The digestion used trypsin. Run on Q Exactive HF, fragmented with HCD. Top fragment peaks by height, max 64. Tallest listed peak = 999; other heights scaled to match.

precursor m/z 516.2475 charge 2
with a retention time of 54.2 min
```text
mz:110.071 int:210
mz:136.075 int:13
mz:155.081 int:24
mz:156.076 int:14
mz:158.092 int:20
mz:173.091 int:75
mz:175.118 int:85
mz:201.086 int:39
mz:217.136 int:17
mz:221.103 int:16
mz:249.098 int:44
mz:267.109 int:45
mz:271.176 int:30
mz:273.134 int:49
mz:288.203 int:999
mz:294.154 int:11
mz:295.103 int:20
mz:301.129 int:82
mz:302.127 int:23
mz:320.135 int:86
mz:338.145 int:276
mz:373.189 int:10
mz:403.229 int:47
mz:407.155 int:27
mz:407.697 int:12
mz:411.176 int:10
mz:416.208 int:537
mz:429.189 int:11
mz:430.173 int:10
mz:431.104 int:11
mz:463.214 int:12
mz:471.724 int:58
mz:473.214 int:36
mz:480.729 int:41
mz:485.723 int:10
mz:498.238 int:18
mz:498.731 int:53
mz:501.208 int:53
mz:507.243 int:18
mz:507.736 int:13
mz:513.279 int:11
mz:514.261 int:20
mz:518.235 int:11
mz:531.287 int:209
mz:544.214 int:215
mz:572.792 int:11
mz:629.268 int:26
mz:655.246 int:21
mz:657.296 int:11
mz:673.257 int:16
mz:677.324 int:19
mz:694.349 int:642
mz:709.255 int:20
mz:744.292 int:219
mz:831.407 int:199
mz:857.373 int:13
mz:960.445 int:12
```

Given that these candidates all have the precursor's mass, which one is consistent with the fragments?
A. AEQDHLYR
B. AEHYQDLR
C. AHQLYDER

B
Count of matched b and y ions: 8 for A, 16 for B and 5 for C.

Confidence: 0.99
Fragment assignments:
ion	m/z
y(1) +R	175.118
y(2) +L	288.203
y(3) +D	403.229
y(4) +Q	531.287
y(5) +Y	694.349
y(6) +H	831.407
y(6)(2+)	416.208
y(7) +E	960.445
y(7)(2+)	480.729
b(2) +AE	201.086
b(3) +H	338.145
b(4) +Y	501.208
b(5) +Q	629.268
b(6) +D	744.292
b(7) +L	857.373
b(7)(2+)	429.189
y(1)-NH3	158.092
y(2)-NH3	271.176
y(4)-H2O	513.279
y(4)-NH3	514.261
y(5)-NH3	677.324
y(6)-NH3(2+)	407.697
y(7)-H2O(2+)	471.724
b(3)-H2O	320.135
a(2)	173.091
a(4)	473.214
prec-H2O(2+)	507.243
prec-NH3(2+)	507.736
internal EH-H2O	249.098
internal EH	267.109
internal HY-CO	273.134
internal HY	301.129
internal YQD	407.155
internal EHY	430.173
internal HYQD	544.214
imm(H)	110.071
imm(Y)	136.075